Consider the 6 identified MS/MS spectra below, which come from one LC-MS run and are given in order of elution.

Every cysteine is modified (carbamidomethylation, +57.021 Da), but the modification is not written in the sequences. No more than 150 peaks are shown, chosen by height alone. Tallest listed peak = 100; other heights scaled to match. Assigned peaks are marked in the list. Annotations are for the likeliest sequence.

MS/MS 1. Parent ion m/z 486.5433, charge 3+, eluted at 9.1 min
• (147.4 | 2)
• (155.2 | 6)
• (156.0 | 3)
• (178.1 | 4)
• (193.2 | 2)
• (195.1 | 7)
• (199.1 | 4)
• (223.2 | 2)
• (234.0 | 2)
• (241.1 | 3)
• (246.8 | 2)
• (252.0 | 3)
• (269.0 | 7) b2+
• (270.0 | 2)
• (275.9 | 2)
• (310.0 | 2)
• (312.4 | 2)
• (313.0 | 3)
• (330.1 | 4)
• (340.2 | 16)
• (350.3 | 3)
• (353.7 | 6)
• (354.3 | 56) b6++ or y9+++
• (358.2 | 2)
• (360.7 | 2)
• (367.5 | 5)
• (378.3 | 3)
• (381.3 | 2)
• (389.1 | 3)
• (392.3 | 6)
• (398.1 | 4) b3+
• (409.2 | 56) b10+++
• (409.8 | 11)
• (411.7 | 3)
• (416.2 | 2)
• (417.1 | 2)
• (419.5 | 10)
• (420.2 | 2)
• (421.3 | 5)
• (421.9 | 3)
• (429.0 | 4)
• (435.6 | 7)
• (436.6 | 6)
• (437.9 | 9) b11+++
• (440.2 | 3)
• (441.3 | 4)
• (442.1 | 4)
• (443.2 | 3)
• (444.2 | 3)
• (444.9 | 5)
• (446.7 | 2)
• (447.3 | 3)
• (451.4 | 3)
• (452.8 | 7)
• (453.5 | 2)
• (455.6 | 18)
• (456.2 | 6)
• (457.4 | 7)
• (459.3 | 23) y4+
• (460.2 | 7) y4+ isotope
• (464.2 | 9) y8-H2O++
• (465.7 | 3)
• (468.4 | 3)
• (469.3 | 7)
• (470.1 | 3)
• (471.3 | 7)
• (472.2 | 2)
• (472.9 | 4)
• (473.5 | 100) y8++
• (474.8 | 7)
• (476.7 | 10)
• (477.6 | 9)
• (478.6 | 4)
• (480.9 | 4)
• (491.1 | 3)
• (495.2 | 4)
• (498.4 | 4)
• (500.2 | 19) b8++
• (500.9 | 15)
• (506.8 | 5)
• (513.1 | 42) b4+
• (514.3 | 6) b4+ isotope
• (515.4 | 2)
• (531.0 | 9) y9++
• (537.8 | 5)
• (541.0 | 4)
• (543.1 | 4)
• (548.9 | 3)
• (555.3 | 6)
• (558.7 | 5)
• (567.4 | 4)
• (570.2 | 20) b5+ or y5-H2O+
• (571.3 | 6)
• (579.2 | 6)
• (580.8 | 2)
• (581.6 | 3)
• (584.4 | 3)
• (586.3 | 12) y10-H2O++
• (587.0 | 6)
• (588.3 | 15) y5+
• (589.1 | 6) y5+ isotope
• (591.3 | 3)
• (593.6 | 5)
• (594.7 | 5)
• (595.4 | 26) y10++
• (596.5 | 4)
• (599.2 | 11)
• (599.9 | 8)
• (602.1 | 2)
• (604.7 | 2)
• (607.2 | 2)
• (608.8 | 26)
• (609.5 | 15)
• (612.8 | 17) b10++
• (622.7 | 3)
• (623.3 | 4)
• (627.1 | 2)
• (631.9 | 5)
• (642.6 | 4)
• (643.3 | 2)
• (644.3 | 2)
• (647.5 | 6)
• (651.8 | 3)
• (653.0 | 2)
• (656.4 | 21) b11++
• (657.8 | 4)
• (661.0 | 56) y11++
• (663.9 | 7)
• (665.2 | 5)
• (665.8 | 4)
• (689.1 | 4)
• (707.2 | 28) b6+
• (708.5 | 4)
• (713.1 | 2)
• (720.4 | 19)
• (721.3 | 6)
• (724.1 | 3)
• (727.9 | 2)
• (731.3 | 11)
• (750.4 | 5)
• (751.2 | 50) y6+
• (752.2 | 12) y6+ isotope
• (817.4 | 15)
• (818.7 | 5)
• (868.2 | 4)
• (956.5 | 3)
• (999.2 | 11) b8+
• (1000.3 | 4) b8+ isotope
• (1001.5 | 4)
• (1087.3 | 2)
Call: HMEDGHYEPQSK (0.99)
Formula: C61H88N18O22S; Mass error: +2.7 ppm; Source protein: Ribonuclease R (rnr, B2UQL2); Observed mass: 1456.608 Da

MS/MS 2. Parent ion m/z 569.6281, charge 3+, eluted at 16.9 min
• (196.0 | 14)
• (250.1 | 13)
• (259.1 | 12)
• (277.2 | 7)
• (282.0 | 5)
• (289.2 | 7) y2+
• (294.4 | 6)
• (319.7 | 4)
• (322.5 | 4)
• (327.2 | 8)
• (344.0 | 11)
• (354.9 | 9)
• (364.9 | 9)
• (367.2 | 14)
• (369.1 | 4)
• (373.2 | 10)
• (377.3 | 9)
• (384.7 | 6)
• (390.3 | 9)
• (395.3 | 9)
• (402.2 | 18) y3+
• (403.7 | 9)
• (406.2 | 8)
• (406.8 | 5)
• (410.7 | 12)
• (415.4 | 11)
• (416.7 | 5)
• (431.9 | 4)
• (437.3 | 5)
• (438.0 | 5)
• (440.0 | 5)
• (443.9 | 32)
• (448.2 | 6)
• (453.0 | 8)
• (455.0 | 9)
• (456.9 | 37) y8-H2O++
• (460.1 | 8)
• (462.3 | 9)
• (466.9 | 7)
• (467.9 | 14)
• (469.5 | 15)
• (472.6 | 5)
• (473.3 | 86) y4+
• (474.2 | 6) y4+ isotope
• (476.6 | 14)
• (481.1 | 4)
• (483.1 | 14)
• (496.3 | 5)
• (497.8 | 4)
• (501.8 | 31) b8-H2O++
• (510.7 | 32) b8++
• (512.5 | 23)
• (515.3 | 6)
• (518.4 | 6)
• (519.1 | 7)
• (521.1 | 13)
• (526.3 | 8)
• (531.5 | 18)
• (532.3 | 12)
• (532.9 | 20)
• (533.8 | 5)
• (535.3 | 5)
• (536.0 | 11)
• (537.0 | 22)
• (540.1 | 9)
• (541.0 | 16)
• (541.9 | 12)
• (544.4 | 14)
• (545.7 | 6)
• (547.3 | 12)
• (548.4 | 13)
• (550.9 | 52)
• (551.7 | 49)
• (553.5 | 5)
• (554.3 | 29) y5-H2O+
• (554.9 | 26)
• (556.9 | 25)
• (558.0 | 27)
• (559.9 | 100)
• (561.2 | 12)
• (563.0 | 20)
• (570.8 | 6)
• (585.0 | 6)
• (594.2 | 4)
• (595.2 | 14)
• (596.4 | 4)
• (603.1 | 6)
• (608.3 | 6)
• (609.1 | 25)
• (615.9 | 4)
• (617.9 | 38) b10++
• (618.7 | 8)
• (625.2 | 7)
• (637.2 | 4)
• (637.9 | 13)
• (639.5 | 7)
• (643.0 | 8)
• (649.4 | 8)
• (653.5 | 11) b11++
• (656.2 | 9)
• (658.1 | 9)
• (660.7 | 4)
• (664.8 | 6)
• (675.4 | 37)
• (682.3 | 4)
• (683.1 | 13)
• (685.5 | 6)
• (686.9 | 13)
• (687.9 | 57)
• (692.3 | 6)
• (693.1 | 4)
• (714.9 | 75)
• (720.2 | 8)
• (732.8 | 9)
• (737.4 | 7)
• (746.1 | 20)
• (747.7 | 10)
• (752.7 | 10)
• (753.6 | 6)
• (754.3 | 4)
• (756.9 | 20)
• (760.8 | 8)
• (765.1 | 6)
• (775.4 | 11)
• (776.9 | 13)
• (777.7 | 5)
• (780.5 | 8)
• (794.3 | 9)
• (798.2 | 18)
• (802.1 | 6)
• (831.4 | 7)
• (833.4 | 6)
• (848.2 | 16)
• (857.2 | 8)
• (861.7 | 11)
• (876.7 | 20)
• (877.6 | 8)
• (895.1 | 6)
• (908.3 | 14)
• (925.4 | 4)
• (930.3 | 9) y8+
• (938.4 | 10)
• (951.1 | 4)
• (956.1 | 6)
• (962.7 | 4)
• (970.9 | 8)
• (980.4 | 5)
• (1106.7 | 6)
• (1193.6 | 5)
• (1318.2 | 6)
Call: KKEEYVQDDVALNR (0.85); alternatively other (0.15)
Formula: C73H119N21O26; Mass error: -0.6 ppm; Source protein: DNA gyrase subunit B (gyrB, B2URM5); Observed mass: 1705.862 Da

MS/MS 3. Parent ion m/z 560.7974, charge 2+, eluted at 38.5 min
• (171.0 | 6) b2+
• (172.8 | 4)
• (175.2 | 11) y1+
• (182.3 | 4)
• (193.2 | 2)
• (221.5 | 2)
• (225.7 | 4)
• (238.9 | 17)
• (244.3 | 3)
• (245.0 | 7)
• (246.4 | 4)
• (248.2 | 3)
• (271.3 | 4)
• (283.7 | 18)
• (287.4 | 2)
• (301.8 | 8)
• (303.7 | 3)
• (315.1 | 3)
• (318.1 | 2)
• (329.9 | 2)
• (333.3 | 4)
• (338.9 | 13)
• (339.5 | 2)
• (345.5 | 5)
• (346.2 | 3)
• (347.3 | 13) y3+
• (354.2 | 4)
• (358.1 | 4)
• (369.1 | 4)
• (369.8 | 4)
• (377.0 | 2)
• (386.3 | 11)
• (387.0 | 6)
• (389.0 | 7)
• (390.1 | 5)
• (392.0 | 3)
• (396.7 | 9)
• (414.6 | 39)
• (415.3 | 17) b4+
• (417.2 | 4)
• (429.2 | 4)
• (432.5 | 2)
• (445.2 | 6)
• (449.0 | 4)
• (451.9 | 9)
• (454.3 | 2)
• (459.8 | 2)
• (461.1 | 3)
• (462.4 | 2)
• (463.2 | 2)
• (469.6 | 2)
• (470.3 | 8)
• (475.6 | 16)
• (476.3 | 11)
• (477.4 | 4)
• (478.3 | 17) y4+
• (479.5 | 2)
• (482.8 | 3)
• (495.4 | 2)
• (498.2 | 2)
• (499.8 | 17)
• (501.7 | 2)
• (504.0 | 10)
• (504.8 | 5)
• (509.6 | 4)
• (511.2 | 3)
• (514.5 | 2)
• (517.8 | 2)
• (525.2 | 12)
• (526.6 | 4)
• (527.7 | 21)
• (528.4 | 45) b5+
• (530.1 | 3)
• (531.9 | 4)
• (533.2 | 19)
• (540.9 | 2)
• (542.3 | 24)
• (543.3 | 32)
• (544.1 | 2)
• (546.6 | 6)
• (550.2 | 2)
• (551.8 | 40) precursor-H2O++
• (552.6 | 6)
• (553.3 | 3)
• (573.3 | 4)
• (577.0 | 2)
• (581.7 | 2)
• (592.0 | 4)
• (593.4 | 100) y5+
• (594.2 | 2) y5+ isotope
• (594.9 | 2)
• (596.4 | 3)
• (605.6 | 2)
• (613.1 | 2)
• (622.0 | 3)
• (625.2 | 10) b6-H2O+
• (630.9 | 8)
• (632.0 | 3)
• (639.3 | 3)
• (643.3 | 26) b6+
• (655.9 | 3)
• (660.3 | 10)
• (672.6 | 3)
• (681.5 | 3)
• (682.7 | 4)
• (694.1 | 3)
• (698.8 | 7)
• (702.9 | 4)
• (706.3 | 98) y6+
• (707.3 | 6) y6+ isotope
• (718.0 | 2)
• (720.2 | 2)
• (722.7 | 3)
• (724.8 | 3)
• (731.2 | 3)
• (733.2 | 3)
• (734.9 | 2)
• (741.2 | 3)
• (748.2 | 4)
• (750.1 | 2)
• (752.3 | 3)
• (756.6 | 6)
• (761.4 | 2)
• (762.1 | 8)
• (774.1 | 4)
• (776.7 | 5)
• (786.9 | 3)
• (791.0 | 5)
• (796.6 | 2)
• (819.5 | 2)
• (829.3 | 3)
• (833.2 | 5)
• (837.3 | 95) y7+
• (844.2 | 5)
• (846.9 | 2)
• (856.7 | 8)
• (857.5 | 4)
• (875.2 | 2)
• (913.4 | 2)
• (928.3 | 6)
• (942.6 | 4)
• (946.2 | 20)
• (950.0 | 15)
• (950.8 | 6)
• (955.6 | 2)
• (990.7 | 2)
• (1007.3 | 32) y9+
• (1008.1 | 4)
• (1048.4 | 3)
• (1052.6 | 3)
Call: IGLMLDMTAR (0.99)
Formula: C47H85N13O14S2; Mass error: +2.0 ppm; Source protein: DNA-directed RNA polymerase subunit beta' (rpoC, B2UQY1); Observed mass: 1119.580 Da

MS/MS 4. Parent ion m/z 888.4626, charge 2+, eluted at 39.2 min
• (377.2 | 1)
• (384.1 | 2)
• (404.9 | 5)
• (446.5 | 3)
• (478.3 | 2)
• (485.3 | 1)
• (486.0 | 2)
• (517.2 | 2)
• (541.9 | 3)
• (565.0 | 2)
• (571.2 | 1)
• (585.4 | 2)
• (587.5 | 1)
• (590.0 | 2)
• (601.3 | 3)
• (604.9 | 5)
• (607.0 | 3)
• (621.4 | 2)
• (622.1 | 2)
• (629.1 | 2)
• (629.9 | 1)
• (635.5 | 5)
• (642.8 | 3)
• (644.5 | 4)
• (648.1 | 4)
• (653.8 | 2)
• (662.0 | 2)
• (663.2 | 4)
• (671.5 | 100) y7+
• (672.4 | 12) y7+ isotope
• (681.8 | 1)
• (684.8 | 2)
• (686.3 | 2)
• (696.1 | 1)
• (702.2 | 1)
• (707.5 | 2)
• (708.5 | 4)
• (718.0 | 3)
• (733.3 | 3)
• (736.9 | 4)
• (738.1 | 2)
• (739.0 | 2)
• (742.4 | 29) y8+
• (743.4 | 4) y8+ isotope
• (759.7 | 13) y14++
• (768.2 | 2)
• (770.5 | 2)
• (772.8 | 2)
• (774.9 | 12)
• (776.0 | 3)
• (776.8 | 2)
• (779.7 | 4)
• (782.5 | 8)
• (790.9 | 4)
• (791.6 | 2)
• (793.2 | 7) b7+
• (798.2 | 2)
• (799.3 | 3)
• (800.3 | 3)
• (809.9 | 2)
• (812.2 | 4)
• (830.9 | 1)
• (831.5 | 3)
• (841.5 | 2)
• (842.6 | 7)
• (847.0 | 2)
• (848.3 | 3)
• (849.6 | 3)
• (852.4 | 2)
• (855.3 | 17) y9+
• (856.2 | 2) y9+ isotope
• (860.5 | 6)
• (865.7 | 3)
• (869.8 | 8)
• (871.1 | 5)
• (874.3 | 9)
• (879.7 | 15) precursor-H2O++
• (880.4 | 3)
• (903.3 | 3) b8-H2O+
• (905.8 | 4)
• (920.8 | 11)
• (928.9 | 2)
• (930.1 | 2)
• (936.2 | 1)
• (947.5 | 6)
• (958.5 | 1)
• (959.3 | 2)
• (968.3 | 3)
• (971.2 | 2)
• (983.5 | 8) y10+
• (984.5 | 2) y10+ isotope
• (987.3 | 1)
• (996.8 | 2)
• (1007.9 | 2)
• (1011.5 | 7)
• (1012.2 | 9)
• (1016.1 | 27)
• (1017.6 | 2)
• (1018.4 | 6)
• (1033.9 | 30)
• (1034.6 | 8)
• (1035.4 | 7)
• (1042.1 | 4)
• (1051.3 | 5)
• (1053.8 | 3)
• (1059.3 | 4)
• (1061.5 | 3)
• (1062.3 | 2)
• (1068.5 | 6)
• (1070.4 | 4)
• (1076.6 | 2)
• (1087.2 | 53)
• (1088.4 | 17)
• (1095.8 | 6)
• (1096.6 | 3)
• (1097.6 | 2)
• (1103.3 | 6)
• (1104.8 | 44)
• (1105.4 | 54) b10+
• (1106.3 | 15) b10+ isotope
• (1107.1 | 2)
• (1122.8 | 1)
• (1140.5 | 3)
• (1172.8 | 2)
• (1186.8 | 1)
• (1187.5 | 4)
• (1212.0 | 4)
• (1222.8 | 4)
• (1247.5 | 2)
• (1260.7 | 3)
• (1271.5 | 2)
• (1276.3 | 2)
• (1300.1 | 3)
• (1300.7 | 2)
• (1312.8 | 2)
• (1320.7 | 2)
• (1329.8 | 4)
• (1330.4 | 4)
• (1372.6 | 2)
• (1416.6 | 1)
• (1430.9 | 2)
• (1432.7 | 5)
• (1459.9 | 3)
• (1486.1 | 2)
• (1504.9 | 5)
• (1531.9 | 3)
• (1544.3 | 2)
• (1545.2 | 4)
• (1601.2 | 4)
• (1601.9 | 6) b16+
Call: GTVFCDIQLAPGATLGR (0.99)
Formula: C77H126N22O24S; Mass error: +4.0 ppm; Source protein: Transporter, hydrophobe/amphiphile efflux-1 (HAE1) family (Amuc_2030, B2UP69); Observed mass: 1774.911 Da

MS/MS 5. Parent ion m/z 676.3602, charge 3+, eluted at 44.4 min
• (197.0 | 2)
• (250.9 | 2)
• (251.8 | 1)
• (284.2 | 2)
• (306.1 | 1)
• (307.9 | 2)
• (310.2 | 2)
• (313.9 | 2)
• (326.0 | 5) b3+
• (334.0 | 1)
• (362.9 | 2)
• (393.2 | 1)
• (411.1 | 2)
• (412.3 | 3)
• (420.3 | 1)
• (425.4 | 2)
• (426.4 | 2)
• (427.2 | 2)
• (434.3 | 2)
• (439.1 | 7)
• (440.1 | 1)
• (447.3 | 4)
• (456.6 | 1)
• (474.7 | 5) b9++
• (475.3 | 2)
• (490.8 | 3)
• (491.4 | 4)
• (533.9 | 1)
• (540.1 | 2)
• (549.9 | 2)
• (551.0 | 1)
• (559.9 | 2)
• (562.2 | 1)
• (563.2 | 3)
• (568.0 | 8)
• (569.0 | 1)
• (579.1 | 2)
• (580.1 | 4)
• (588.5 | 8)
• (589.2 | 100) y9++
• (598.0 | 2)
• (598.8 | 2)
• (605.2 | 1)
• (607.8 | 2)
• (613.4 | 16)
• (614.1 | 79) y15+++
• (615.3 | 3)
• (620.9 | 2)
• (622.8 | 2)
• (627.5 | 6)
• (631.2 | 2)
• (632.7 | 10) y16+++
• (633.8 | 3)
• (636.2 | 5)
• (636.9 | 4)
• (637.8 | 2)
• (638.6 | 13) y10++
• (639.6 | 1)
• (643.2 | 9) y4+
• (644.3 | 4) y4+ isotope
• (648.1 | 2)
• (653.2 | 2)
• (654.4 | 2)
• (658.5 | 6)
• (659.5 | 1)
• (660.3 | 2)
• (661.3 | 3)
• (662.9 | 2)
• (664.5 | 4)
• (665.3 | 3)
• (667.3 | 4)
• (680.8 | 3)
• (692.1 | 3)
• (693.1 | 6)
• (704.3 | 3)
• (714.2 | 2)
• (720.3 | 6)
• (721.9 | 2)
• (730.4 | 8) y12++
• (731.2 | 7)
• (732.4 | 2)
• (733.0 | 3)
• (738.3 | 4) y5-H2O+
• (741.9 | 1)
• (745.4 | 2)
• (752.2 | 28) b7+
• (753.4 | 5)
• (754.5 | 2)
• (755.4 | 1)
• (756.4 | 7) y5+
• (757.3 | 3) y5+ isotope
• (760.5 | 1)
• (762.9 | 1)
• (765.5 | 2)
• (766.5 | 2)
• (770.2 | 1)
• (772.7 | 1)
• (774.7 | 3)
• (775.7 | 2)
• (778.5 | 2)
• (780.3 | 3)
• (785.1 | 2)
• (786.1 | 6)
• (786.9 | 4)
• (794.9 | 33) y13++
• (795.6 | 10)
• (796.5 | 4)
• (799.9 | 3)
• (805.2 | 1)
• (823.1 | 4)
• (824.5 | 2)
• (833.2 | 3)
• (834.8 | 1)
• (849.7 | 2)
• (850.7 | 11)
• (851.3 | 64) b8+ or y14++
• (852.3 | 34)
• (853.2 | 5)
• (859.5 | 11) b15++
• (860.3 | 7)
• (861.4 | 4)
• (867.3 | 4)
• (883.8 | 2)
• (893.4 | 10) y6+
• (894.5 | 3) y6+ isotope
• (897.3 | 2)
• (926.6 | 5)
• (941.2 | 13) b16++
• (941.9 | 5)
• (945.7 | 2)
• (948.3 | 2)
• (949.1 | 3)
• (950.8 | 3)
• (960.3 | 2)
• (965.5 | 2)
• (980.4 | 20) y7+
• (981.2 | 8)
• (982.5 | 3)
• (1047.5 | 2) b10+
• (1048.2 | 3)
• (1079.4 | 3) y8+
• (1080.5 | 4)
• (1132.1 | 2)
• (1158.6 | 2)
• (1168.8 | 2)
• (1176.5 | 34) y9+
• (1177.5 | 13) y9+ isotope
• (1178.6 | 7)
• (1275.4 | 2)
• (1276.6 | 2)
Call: MGHIELAVPVSHIWFYK (0.99)
Formula: C98H143N23O22S; Mass error: +4.4 ppm; Source protein: DNA-directed RNA polymerase subunit beta' (rpoC, B2UQY1); Observed mass: 2026.059 Da

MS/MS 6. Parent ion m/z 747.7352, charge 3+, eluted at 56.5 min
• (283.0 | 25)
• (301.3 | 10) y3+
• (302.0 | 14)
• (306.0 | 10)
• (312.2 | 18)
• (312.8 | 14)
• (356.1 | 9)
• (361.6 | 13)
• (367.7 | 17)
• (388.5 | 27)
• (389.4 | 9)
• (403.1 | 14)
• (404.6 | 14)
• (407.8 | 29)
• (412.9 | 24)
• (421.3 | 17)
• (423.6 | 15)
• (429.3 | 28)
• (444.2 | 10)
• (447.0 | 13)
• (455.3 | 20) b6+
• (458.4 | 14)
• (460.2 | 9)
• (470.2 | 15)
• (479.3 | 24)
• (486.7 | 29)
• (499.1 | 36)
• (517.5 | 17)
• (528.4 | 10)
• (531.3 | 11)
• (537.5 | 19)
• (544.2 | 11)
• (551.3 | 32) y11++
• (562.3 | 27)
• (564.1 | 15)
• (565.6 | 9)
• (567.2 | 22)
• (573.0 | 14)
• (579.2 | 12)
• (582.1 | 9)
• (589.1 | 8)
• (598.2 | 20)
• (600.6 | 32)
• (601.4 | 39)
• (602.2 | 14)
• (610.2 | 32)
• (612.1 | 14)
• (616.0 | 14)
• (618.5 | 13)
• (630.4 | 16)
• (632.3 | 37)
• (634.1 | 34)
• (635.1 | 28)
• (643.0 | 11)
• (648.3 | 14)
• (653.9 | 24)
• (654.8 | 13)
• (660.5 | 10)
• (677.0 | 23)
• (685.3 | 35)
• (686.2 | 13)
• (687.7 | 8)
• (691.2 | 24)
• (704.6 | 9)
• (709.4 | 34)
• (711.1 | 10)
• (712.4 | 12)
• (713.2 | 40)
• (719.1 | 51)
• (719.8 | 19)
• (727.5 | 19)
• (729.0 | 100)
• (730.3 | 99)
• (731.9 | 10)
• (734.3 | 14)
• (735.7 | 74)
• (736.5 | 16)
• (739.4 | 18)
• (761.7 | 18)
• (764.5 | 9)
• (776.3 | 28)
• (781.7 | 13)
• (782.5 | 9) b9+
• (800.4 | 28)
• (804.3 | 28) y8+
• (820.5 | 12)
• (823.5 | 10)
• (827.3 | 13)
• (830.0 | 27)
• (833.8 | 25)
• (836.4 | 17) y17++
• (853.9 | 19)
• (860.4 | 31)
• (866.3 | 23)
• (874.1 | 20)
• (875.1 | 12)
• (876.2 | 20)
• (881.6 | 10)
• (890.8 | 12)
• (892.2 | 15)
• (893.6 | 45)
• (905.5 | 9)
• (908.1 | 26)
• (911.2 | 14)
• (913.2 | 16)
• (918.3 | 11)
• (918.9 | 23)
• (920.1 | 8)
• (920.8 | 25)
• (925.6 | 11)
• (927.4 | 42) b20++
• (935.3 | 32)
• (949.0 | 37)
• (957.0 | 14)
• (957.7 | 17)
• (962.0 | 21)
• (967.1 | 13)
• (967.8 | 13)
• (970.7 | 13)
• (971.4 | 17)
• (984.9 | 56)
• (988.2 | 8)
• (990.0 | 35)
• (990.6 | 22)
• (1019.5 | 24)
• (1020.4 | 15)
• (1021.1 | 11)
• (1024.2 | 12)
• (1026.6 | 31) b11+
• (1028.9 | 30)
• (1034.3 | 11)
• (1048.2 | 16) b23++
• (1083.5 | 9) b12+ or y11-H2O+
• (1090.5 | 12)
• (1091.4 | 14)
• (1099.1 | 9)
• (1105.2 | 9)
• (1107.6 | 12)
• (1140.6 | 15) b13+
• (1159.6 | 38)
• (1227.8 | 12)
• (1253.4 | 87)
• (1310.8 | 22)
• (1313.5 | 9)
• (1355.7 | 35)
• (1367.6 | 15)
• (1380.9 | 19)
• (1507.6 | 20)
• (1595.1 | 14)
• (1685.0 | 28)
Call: ALAAGADLVMLGGLLAGTEESPGK (0.95)
Formula: C97H165N25O33S; Mass error: +5.1 ppm; Source protein: Inosine-5'-monophosphate dehydrogenase (guaB, B2UQ38); Observed mass: 2240.184 Da

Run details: The sample was obtained from Akkermansia muciniphila ATCC BAA-835. Recorded for this sample: strain: Muc T (ATCC BAA-835); material: cells; genotype: wild type; medium: basal medium with 0.5% purified mucin; time: 15 h. Protease for the digest: trypsin. MS/MS on LTQ Orbitrap, fragmentation by CID. Fragments were measured at unit resolution, so match them within 0.5 m/z.